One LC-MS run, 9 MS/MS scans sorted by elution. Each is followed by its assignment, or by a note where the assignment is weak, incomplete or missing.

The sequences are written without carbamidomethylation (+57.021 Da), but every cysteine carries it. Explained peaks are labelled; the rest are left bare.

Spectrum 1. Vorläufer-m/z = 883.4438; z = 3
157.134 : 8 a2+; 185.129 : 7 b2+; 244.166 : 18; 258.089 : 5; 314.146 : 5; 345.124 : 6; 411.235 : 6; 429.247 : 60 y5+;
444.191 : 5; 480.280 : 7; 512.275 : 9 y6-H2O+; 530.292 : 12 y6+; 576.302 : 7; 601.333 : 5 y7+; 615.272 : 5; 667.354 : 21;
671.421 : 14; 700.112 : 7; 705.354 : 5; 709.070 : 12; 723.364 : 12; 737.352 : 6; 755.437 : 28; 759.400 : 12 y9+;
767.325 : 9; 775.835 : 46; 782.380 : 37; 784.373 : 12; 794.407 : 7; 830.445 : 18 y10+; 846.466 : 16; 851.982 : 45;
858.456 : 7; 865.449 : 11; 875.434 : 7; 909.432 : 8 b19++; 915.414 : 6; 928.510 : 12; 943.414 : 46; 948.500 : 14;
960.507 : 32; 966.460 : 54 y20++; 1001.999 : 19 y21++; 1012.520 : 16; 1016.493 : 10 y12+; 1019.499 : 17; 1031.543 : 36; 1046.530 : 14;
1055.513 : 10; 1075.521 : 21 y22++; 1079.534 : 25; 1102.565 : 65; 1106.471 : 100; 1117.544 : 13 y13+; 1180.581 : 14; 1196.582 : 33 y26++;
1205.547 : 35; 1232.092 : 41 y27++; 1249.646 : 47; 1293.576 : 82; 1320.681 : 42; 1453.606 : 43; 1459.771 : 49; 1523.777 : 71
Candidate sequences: {"AIAGGGAFASRPFPTETADAGTATPGAGK isolated at M+1": "high, 90%"}
Intensity explained: 22%

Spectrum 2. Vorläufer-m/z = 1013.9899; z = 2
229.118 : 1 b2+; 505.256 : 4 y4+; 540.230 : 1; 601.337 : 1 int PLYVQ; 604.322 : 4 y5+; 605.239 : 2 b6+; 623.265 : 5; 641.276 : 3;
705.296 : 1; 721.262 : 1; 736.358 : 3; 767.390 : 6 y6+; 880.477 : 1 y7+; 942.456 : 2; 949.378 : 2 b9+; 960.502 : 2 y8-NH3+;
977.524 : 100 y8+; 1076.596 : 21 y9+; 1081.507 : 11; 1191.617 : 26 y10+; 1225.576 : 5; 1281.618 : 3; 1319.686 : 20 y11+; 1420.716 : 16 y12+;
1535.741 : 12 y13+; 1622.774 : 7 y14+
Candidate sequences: {"VESSSDTQDVPLYVQMAR isolated at M+2": "very high, 99%"}
Intensity explained: 86%; Source protein: Orotidine 5'-phosphate decarboxylase (BN1205_074560, B6KBH9); Protein's organism: Toxoplasma gondii

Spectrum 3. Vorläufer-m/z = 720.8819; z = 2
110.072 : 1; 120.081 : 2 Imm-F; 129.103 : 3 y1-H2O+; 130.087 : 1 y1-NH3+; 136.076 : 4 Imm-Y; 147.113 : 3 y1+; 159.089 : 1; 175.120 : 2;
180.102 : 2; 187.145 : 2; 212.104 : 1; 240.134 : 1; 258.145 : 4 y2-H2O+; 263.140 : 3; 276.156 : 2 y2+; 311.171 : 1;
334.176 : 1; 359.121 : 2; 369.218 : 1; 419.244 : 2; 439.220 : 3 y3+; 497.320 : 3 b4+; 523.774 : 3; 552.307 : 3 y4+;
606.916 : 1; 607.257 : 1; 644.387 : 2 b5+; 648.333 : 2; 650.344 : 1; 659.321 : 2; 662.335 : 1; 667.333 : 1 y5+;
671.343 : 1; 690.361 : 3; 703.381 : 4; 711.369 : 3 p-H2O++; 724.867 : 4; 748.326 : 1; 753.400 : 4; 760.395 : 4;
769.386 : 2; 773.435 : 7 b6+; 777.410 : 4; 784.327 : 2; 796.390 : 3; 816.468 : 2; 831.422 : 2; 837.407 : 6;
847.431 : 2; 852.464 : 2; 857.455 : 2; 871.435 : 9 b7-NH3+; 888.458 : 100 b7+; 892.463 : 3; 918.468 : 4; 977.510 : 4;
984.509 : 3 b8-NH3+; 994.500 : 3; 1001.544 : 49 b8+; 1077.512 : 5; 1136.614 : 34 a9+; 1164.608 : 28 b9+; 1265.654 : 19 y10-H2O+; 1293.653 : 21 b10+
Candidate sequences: {"RLQVFEDLYEK isolated at M+1": "very high, 99%"}
Intensity explained: 75%; Source protein: threonine--tRNA ligase (BN1205_007520, B9Q2S1); Protein's organism: Toxoplasma gondii

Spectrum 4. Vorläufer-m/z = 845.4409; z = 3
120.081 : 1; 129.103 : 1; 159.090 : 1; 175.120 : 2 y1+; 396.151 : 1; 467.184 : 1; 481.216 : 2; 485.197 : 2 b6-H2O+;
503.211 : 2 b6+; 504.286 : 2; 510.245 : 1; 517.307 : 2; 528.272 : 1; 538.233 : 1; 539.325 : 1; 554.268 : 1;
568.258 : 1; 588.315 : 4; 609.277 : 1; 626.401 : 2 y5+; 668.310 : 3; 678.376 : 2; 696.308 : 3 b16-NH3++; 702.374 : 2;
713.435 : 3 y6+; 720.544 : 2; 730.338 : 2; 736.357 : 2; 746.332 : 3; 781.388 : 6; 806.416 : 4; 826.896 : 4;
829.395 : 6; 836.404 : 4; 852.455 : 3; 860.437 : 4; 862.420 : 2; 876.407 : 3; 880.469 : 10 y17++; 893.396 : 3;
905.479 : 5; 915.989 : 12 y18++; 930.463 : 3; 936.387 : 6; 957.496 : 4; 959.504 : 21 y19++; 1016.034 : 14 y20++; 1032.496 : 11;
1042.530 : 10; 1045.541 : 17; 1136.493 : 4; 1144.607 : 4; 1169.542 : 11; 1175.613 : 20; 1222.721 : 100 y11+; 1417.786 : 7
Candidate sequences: {"DSASAALSAGSQAGHPGELLSPQILR isolated at M+1": "high, 90%"}
Intensity explained: 48%

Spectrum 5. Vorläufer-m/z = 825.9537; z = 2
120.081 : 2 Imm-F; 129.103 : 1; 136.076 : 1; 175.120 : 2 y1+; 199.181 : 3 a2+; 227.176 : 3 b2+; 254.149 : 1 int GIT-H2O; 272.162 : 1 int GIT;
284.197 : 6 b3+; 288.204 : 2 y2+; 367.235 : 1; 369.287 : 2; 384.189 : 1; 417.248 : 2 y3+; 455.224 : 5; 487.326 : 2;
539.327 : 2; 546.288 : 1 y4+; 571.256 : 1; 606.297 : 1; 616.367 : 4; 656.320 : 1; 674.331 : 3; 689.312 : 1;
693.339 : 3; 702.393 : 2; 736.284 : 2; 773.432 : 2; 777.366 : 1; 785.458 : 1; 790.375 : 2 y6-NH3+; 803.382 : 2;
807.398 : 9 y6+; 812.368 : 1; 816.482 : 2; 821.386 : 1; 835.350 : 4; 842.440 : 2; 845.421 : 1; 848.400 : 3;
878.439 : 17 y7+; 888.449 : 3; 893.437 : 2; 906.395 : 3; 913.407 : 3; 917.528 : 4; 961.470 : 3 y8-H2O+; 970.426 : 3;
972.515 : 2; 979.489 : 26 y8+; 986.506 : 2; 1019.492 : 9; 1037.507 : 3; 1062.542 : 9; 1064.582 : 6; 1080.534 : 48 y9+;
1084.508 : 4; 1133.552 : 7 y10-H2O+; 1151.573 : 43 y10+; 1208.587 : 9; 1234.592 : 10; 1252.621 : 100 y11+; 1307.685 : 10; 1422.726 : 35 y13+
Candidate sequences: {"LLGITATTANFEELR isolated at M+2": "very high, 99%"}
Intensity explained: 69%; Source protein: ATPase, AFG1 family domain-containing protein (BN1205_037160, B6KSV5); Protein's organism: Toxoplasma gondii

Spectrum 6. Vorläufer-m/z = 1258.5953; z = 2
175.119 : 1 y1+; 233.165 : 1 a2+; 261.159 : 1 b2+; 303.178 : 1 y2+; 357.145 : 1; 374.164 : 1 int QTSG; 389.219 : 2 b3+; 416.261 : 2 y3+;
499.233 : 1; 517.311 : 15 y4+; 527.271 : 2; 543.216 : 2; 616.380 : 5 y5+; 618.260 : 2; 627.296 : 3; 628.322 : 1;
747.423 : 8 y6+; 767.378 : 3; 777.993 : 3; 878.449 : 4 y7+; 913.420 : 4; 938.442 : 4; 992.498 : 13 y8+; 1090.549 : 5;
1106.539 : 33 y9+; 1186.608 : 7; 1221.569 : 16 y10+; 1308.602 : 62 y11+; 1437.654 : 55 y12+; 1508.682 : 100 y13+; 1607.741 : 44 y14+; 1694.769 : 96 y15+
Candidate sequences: {"FLQTSGWSVAESDNNMMVTLQR isolated at M+2": "very high, 99%"}
Intensity explained: 93%; Source protein: Glycoprotein (BN1205_031090, B9PZL6); Protein's organism: Toxoplasma gondii

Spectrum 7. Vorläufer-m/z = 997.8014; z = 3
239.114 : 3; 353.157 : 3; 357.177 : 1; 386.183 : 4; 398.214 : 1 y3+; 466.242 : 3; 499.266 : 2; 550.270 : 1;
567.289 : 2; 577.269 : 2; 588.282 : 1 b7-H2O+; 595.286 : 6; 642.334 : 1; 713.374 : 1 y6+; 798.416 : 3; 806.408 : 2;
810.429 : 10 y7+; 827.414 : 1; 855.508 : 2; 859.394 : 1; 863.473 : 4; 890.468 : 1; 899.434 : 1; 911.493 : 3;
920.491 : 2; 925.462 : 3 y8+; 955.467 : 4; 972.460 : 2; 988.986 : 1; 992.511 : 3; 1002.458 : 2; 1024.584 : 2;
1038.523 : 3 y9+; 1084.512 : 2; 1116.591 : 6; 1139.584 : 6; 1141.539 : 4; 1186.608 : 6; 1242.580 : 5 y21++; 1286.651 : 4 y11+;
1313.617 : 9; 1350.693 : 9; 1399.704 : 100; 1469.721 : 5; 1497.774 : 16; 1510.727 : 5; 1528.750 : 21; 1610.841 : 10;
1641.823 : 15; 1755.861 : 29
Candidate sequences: {"YTGGGAVYQDLGNTCFTFLDPLAMHNK isolated at M+1": "high, 90%"}
Intensity explained: 9%; Source protein: lipoate--protein ligase (BN1205_019270, V4ZW02); Protein's organism: Toxoplasma gondii

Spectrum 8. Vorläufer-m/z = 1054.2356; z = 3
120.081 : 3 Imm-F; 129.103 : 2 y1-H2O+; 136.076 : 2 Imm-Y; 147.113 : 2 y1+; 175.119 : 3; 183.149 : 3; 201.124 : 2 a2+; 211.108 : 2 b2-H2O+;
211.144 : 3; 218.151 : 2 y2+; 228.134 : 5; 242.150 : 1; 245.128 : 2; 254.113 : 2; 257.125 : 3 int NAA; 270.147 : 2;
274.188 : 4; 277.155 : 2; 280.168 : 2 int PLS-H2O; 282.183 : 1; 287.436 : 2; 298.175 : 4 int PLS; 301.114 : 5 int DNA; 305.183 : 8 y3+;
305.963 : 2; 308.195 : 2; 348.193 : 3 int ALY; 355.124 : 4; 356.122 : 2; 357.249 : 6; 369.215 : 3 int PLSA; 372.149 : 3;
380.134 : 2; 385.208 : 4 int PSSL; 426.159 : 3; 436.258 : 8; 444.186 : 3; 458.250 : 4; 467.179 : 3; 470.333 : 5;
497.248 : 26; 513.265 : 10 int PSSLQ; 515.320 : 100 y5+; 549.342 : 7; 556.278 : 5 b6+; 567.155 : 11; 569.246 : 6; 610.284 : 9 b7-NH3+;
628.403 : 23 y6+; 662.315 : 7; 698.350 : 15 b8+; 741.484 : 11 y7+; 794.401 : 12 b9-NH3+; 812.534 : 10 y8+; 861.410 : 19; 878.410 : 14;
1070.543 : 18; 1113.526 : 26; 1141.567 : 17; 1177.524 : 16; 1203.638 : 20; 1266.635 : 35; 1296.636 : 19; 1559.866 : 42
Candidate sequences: {"IDNAAAAALYLFPSSLQQSQQQALLPLSAK isolated at M+3": "very low, 15%", "IDNAAAAALYLFPSSLQQSQQ(deam)QALLPLSAK isolated at M+2": "very low, 15%", "IDNAAAAALYLFPSSLQQSQQQ(deam)ALLPLSAK isolated at M+2": "very low, 15%", "IDNAAAAALYLFPSSLQ(deam)QSQQQALLPLSAK isolated at M+2": "very low, 15%"}

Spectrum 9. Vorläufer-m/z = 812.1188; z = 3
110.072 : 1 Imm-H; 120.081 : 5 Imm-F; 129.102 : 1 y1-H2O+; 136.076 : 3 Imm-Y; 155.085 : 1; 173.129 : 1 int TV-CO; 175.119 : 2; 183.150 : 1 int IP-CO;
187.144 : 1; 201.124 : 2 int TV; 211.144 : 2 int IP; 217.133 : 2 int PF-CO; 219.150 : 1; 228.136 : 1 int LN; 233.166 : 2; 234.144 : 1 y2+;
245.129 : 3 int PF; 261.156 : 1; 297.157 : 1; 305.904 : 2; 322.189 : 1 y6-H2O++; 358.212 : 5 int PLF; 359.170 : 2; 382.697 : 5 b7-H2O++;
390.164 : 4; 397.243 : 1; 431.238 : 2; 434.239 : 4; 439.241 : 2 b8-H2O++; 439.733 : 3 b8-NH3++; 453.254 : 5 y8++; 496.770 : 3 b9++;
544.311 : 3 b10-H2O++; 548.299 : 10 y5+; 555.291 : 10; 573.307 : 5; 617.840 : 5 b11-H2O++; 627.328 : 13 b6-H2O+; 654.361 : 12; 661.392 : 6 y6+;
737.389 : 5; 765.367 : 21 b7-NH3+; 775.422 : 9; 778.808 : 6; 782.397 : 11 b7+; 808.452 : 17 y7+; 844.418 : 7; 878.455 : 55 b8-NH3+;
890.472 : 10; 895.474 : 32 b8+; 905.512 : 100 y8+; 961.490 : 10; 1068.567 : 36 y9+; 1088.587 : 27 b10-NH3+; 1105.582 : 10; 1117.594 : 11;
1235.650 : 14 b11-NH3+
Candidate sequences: {"QAFLNAHIPLFLYPFLNTVSK isolated at M+1": "high, 90%"}
Intensity explained: 77%; Source protein: Cell differentiation protein Rcd1, putative (BN1205_075470, B9PKY6); Protein's organism: Toxoplasma gondii

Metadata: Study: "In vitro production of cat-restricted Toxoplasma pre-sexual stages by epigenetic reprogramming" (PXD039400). Species in the dataset: Homo sapiens and Toxoplasma gondii RH. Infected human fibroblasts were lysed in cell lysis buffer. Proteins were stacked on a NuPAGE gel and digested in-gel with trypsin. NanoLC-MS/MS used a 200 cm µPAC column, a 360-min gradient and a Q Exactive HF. Recorded for this sample: strain: RH AP2XII-1 mAID / AP2XI-2 mAID; material: infected human foreskin fibroblast cells; genotype: AP2XII-1 and AP2XI-2 conditional double knockdown (auxin-inducible degron); treatment: indole-3-acetic acid (AP2 depletion); time: 48 h; medium: DMEM with 10% fetal bovine serum. Protease used: trypsin. The experiment used Q Exactive HF as its mass spectrometer.